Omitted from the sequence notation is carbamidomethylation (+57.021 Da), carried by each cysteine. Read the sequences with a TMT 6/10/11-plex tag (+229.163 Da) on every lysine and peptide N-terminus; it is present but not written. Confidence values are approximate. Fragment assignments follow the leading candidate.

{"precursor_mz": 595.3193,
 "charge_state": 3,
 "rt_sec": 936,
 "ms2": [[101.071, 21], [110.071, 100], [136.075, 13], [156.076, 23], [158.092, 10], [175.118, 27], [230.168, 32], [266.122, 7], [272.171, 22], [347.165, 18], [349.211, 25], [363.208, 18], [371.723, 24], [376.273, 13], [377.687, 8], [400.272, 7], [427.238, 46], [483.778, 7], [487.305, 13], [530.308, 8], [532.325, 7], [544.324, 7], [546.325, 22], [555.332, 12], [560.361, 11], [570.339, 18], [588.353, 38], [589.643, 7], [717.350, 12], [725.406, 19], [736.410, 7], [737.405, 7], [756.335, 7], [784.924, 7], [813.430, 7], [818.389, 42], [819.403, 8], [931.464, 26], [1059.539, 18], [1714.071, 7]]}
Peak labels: 175.118 y1, 347.165 y3, 717.350 y6, 818.389 y7, 1059.539 y9, 400.272 b2, 487.305 b3, 588.353 b4, 725.406 b5, 363.208 b5(2+), 427.238 b6(2+), 483.778 b7(2+), 158.092 y1-17, 570.339 b4-18, 560.361 a4, 589.643 precursor-17(3+), 266.122 HQ internal, 101.071 immonium Q, 110.071 immonium H, 230.168 intact tag
Peptide call: AVSTHQITQLEGDR (confident, 99%)
Modified residues: only the fixed ones; Theoretical neutral mass: 1782.9427 Da; Share of listed intensity explained: 64%; Bonds covered: 9 of 13; Residues whose order the peaks leave open: A1-V2, Q9-E11, G12-D13

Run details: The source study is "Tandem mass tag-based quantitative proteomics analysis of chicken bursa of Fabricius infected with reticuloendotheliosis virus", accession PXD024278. Species sampled: Gallus gallus. Recorded for this sample: strain: specific-pathogen-free chicken; material: bursa of Fabricius; fraction: 8. The proteins were cleaved with trypsin. Which instrument and fragmentation? Q Exactive Plus and HCD.